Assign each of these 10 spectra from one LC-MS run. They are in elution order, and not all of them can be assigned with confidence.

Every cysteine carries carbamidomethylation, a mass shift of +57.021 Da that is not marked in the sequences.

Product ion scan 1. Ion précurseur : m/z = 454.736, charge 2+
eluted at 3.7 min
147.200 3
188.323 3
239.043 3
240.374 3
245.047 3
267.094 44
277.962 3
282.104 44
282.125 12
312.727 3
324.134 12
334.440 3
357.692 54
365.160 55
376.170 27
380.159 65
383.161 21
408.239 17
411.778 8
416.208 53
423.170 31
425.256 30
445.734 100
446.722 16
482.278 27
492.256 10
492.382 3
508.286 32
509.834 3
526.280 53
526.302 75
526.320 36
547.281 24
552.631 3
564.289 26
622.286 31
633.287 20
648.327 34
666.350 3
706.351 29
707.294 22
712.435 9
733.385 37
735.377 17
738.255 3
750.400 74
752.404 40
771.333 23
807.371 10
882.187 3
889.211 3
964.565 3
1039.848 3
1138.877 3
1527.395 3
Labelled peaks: prec-H2O^2 (445.73), y4 (526.30), y6 (750.40), b4-H2O (365.16), y6-NH3 (733.39), y3 (425.26), int(HTH) (376.17), b4 (383.16), y3-NH3 (408.24)
Call: SASHTHIR (highly likely)

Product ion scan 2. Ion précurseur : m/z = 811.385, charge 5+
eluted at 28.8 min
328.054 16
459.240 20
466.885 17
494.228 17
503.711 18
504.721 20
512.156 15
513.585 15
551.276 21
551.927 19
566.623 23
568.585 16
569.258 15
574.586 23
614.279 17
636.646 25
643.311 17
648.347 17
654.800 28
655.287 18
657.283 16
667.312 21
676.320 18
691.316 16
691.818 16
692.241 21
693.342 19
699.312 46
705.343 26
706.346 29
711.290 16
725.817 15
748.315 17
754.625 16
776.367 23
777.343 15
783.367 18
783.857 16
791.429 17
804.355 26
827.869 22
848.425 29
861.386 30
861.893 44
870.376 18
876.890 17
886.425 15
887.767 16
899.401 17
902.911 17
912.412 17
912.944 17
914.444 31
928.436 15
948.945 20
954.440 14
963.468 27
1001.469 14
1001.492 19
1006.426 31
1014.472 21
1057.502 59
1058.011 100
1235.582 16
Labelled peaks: y18^2 13C (1058.01), y18^2 (1057.50), b12^2 (699.31), b16-H2O^2 13C (861.89), b16-H2O^2 (861.39), y14^2 (848.43), y16^2 (963.47), y18^3 (705.34), b14^2 (783.37), b19^3 (676.32), b17^3 (614.28), y15^2 (912.94), y22-H2O^2 (1235.58)
Call: DFHGHHHHPPPTPASSTVSTTEDTEHLVYNHTTRPL (highly likely)

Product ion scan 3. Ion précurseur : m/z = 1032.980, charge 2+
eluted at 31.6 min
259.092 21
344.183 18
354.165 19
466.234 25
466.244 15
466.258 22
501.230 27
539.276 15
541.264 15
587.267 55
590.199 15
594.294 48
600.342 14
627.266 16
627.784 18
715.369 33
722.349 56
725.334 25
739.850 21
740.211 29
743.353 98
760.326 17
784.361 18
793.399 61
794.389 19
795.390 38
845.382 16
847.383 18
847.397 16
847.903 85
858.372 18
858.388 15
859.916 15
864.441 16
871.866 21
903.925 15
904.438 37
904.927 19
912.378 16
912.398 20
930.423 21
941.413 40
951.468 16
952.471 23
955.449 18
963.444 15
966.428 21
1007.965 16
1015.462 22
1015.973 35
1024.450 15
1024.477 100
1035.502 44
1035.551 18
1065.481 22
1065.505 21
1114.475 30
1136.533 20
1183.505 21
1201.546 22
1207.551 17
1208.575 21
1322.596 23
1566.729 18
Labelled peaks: prec-NH3^2 (1024.48), b7 (743.35), y6 (793.40), y5 (722.35), b5 (587.27), y4 (594.29), b7-H2O (725.33), y12 (1322.60), b12 (1201.55), y9 (1065.51), b2 (259.09), y14^2 (739.85), b12-H2O (1183.51), b9-NH3 (912.40), y10 (1136.53), b3-H2O (354.17), a3 (344.18), b6-NH3 (627.27), y7 (864.44), y8 (951.47), y16^2 (847.40), y3 (466.24), b8 (858.39), y17^2 (903.93)
Call: EELQSGVDAANSAAQQYQR (almost certain)

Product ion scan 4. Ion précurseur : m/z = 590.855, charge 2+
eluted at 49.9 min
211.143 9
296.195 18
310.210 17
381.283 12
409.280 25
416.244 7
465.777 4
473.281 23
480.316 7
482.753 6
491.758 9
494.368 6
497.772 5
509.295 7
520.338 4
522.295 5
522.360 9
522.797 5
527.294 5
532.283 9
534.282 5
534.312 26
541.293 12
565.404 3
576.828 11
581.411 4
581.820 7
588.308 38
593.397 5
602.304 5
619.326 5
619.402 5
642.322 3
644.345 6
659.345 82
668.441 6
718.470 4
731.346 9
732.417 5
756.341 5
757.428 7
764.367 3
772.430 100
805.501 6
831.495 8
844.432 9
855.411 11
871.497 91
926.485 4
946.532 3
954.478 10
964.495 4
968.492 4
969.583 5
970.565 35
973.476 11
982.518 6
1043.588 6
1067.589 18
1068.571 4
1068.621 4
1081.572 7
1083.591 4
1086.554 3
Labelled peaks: y7 (871.50), b3 (310.21)
Call: VLPTIPKEQR (about even)

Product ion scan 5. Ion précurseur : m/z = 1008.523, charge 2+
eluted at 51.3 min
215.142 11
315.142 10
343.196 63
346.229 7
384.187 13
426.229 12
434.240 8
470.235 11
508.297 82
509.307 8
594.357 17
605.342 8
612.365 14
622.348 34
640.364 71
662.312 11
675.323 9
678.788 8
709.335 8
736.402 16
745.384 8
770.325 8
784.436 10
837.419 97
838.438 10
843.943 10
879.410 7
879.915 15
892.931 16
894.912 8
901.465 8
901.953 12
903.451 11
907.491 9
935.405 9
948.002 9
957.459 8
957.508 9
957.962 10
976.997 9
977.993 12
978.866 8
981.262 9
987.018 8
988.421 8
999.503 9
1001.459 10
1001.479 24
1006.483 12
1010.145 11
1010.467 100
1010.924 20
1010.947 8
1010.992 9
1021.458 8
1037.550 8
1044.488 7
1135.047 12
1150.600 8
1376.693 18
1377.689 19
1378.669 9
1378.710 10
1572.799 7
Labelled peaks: y15^2 (837.42), y4 (508.30), b6 (640.36), b3 (343.20), b6-H2O (622.35), y12 13C (1377.69), y12 (1376.69), y6 (736.40), y16-NH3^2 (892.93), a6 (612.37), b2 (215.14), prec-H2O^2 (999.50), y13^2 (745.38), y10 (1150.60), y16^2 (901.47)
Call: TLQPSLPEEGVELDPHVR (highly likely)

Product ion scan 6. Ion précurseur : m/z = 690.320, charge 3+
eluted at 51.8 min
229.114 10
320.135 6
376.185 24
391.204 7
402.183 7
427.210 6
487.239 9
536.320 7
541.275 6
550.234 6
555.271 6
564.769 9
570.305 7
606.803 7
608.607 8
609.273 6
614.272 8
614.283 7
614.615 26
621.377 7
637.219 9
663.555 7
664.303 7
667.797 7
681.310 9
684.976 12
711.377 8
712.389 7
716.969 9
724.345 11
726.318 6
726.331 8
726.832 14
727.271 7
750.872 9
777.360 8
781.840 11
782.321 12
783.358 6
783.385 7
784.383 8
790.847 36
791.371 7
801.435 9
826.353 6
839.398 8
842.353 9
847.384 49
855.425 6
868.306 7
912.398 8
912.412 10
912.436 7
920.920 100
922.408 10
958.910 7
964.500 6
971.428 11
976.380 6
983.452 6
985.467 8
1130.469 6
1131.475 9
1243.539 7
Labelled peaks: y15^2 (920.92), y14^2 (847.38), y13^2 (790.85), b3 (376.19), y12^2 13C (726.83), y13-NH3^2 (782.32), y13-H2O^2 (781.84), b2 (229.11), y15-NH3^2 (912.41), y12^2 (726.33), b10^2 (606.80), y10 (1243.54), y15^3 (614.28), y3 (427.21), y9 (1130.47)
Call: DIFIEAHLCLNNSDHDR (almost certain)

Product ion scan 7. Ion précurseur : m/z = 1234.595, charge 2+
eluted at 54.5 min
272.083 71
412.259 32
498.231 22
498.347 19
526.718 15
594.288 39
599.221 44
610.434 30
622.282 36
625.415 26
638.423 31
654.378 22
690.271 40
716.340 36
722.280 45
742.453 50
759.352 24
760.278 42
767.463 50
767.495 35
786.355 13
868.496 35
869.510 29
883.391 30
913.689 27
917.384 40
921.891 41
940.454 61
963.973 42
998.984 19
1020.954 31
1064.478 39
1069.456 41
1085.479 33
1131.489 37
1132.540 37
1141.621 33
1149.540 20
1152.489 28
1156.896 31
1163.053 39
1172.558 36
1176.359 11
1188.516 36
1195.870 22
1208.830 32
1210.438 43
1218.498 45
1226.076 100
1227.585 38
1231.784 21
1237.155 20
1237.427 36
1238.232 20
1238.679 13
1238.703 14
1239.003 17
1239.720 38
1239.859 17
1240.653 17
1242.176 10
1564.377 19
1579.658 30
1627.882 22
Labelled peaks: prec-NH3^2 (1226.08), b7 (767.46), y5 (622.28), b11 (1141.62), y8 (1085.48), b4 (412.26), b6 (638.42), y19^2 (1149.54)
Call: AVQLLLETSADNQHYYCDSLK (highly likely)

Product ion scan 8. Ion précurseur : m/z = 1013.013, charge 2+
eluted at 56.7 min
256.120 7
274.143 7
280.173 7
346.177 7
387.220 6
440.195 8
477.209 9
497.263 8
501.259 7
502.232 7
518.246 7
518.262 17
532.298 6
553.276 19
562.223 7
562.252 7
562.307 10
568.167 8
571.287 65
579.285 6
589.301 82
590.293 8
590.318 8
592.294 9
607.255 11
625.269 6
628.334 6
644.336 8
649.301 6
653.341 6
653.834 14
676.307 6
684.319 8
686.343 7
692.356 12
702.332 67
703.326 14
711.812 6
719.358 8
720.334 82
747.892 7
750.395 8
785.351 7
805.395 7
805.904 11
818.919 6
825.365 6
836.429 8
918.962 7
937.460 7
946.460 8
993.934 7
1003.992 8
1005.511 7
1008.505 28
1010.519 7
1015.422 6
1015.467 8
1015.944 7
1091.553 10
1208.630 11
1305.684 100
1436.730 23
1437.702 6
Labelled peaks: y12 (1305.68), b6 (589.30), b7 (720.33), b7-H2O (702.33), b6-H2O (571.29), y9 (1008.51), y13 (1436.73), b5 (518.26), y11 (1208.63), y12-H2O^2 (644.34), prec-H2O^2 (1003.99), y7 (836.43), b3 (346.18), y8 (937.46), y12^2 (653.34), int(LTAT) (387.22)
Call: MLTATAMPTVATSVQSPYR (highly likely)

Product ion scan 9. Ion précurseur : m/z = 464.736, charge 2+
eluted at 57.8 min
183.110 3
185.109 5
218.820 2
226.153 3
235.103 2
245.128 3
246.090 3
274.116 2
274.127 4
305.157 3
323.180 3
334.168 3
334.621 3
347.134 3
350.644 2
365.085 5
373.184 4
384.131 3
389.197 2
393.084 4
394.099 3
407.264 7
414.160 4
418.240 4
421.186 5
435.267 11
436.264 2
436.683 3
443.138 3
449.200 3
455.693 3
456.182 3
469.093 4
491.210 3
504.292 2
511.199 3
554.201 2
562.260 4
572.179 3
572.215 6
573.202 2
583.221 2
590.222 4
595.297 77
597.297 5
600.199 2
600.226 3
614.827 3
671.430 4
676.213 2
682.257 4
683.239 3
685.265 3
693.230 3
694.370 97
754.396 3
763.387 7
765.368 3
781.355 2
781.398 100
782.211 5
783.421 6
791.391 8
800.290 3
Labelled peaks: y6 (781.40), y5 (694.37), y4 (595.30), y3 (435.27), y6-H2O (763.39), int(CLF) (421.19), y3-NH3 (418.24), int(SVC) (347.13), b3 (334.17), y2-NH3 (305.16), b2 (235.10)
Call: FSVCLFR (highly likely)

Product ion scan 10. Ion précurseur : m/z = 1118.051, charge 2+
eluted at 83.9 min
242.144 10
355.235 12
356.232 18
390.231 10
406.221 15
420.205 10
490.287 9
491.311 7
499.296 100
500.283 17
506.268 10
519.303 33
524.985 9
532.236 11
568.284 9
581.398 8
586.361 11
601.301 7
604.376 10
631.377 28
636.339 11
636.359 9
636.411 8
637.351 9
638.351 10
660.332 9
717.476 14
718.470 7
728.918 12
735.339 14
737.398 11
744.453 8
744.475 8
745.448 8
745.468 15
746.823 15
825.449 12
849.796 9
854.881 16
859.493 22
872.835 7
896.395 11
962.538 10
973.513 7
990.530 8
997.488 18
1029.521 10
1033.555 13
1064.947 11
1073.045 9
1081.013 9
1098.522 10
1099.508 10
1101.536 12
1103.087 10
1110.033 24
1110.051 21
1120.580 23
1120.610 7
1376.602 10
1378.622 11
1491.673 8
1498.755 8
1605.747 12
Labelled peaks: y4 (499.30), b6 (631.38), b8 (859.49), y16^2 (997.49), b5-H2O (500.28), b4 (355.24), y6 (737.40), y11 (1376.60), y9 (1098.52), a9 (962.54), y18-NH3^2 (1081.01), y5 (636.36), b9 (990.53), b7 (744.48), y12 (1491.67)
Call: GALIYLLDMFCNSTHPQVR (almost certain)

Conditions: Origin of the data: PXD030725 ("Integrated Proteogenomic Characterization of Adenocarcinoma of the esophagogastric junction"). Source species: Homo sapiens. Conditions of this sample: material: esophagogastric junction tissue. Digestion of the proteins employed trypsin. Instrument = autoflex.